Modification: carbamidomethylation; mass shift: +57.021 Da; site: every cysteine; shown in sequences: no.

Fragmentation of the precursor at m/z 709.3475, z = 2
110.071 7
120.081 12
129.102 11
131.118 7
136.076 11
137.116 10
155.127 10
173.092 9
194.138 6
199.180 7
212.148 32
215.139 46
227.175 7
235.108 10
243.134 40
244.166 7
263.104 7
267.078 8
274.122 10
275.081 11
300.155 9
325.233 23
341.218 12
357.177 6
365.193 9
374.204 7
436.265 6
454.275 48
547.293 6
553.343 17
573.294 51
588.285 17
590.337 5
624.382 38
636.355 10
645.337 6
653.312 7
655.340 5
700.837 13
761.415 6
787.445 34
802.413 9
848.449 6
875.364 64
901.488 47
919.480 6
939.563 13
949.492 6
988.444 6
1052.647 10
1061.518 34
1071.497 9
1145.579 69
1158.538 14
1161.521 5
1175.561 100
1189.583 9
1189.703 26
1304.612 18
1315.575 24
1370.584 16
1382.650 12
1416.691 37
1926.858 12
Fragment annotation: y1 +K[Label:13C(6)15N(2)] 155.127, y2 +G 212.148, y3 +L 325.233, y4 +E 454.275, y5 +V 553.343, y6 +A 624.382, y7 +Y 787.445, y8 +N 901.488, y9 +C 1061.518, y10 +N 1175.561, y10²⁺ 588.285, y11 +E 1304.612, b2 +LE 243.134, b3 +N 357.177, y1-H2O 137.116, y2-H2O 194.138, y4-H2O 436.265, y10-NH3 1158.538, a2 215.139, prec-NH3²⁺ 700.837, internal YA 235.108, internal NC 275.081, internal AVE 300.155, Y immonium 136.076
Putative peptide: LENCNYAVELGK[Label:13C(6)15N(2)] [85%]; IENCNYAVELGK[Label:13C(6)15N(2)] [10%]
Elemental formula: C54[13C]6H96N14[15N]2O21S
Theoretical neutral mass: 1416.6799 Da
Precursor neutral mass: 1416.680 Da
Stretches of unproven order: none

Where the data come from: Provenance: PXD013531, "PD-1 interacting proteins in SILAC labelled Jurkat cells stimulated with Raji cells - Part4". This one is from Homo sapiens. Recorded for this sample: strain: Jurkat T cells with heavy-labelled Raji B cells; material: PD-1-OST affinity-purified complexes from cell lysate; extract: Strep-Tactin affinity purification. Protease: trypsin. The instrument was Orbitrap Fusion Lumos. The software merged each recognised isotope cluster into one peak at charge 1.